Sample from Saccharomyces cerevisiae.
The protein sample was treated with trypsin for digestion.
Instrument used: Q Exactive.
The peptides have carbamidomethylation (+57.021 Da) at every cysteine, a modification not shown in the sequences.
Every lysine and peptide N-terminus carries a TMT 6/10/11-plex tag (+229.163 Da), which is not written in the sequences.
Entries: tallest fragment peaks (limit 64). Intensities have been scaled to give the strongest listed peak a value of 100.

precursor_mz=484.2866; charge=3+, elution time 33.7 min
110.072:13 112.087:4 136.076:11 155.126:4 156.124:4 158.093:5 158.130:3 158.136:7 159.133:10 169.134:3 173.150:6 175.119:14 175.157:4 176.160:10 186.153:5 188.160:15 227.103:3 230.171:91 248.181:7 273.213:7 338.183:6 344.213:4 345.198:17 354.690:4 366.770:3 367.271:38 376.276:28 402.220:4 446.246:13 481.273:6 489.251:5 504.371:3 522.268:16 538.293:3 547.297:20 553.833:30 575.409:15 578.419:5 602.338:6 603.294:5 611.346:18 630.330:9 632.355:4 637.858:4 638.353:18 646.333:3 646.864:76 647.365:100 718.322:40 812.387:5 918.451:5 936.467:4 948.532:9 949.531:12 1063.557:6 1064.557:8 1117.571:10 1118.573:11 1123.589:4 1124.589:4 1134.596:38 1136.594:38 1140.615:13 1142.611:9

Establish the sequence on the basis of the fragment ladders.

Precursor (3+) at m/z 484.2866: neutral mass 1449.838 Da.

The b-ion series, read from the N-terminus, with a start of 1.007 (one proton):
b1 345.198: +344.191 = D with the terminal +229.16
b2 402.220: +57.022 = G
b3 489.251: +87.031 = S
b4 603.294: +114.043 = N
b5 718.322: +115.028 = D
Remaining mass between the last b ion and MH+ - H2O: 714.51 = maybe K(+229.16) + K(+229.16)

Result: DGSND{714.51}, incomplete where a mass is shown.

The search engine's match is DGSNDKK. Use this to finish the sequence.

The gap of 714.51 is K[TMT6plex]K[TMT6plex], calculated 714.516.
Calculated mass 1449.840 Da; observed 1449.838 Da.

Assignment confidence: near certain, 99%
Annotated peaks: y1 +K (376.276), y2^2 +K (367.271), y6^2 (553.833), b1 +D (345.198), b2 +G (402.220), b3 +S (489.251), b4 +N (603.294), b5 +D (718.322), b6^2 +K (538.293), intact tag (230.171)